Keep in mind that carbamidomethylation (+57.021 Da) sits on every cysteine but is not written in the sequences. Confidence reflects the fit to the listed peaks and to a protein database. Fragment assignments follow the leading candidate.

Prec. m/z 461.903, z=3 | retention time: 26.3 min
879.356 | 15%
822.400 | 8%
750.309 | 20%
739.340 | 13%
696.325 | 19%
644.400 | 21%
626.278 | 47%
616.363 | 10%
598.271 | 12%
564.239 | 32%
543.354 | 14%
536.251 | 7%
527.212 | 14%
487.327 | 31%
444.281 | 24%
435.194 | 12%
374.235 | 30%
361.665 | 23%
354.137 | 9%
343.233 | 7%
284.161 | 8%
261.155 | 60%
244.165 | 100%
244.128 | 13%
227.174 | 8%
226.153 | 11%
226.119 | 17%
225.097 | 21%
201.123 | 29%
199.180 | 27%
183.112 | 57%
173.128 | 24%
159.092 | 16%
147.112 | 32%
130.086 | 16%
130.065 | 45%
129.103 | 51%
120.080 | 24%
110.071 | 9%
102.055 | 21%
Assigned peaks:
y1 147.112
y2 261.155
y3 374.235
y4 487.327
y4^2 244.165
y5 616.363
y1-H2O 129.103
y1-NH3 130.086
y2-NH3 244.128
b4-H2O 435.194
b5-H2O 564.239
b7-H2O 879.356
a1 102.055
a2 201.123
int(LI-CO) 199.180
int(SH) 225.097
int(LI) 227.174
int(SHE) 354.137
H immonium 110.071
W immonium 159.092
First choice: EVSHEWELINK
Probability: 99%
Share of listed intensity explained: 57%
Bonds covered: 5 of 10
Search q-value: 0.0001
Observed mass: 1382.687 Da

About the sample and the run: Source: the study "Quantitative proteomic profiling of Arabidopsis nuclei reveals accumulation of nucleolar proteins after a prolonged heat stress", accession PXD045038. Species: Arabidopsis thaliana. Sample details: strain: Col-0; material: seedling nuclei; time: 15-day-old seedlings; medium: MS medium with 1% sucrose; extract: nuclear protein extract. The digesting enzyme was trypsin. Recorded on Q Exactive Plus.